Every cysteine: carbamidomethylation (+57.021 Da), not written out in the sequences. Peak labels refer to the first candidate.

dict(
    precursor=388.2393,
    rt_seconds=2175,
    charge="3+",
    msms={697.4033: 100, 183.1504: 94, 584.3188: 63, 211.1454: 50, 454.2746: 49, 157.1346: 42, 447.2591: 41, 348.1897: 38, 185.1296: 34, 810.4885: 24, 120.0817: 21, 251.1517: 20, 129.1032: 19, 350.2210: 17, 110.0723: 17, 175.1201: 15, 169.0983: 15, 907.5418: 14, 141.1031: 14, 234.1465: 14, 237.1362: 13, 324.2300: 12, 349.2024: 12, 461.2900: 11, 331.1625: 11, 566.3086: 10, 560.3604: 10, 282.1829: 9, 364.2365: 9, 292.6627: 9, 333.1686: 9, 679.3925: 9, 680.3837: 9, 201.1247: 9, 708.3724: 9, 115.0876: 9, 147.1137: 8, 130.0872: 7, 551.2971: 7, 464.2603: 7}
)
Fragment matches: y1 = 147.11, y2 = 234.15, y3 = 348.19, y4 = 447.26, y5 = 584.32, y5^2 = 292.66, y6 = 697.40, y6^2 = 349.20, y7 = 810.49, y8 = 907.54, y8^2 = 454.27, b2 = 185.13, y1-18 = 129.10, y1-17 = 130.09, y3-17 = 331.16, y5-18 = 566.31, y6-18 = 679.39, y6-17 = 680.38, a2 = 157.13, internal AP-28 = 141.10, internal AP = 169.10, internal PI-28 = 183.15, internal PI = 211.15, internal HV = 237.14, internal LH = 251.15, internal API = 282.18, internal PIL = 324.23, internal LHV = 350.22, internal ILH = 364.24, internal PILH = 461.29, internal PILHV = 560.36, imm(H) = 110.07
Rank 1: IAAPILHVNSK (very strong)
Modifications: none
Molecular formula: C53H91N15O14
Calculated monoisotopic mass: 1161.6870 Da
Intensity explained: 90%
From protein: Glutathione hydrolase 5 proenzyme (GGT5, P36269)
Species: Homo sapiens
Precursor neutral mass: 1161.696 Da

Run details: Taxonomy: Homo sapiens. Precursors were fragmented using HCD.